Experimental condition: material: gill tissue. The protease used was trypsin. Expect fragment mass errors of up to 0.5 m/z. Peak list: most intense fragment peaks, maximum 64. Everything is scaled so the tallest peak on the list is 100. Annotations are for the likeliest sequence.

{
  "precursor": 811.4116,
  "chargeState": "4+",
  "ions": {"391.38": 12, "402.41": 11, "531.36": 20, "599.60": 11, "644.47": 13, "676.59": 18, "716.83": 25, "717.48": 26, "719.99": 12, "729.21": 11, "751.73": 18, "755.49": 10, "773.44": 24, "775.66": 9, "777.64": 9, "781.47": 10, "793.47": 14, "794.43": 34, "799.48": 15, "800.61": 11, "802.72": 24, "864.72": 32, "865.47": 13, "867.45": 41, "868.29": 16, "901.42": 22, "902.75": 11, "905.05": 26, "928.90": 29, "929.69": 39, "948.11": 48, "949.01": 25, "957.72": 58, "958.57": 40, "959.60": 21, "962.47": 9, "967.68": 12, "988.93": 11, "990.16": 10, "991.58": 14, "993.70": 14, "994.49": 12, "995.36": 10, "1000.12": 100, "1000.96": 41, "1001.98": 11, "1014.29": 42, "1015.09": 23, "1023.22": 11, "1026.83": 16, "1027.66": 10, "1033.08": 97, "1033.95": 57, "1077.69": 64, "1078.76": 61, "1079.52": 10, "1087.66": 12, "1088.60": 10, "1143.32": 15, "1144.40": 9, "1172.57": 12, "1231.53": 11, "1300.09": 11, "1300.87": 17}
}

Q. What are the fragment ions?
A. b28+++ = 1000.12; b18++ = 957.72; b26+++ = 948.11; b19++ = 1014.29; b24+++ = 867.45; y9 = 958.57; b16++ = 864.72; b17++ = 928.90; y7 = 773.44; y8 = 901.42; y9 isotope = 959.60; y5 = 531.36; b21++ = 1143.32; y6 = 644.47; y10 = 1087.66; b24++ = 1300.09; y4 = 402.41; y10 isotope = 1088.60; y7-H2O = 755.49

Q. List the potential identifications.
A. {"KAVMQEANSADREALLEGLEEGQEIEGVVK": "99%"}

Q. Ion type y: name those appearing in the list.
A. y4, y5, y6, y7, y8, y9 and y10.

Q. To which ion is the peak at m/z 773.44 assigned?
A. The ion y7 accounts for m/z 773.44: the last 7 residues (EIEGVVK), charge 1+.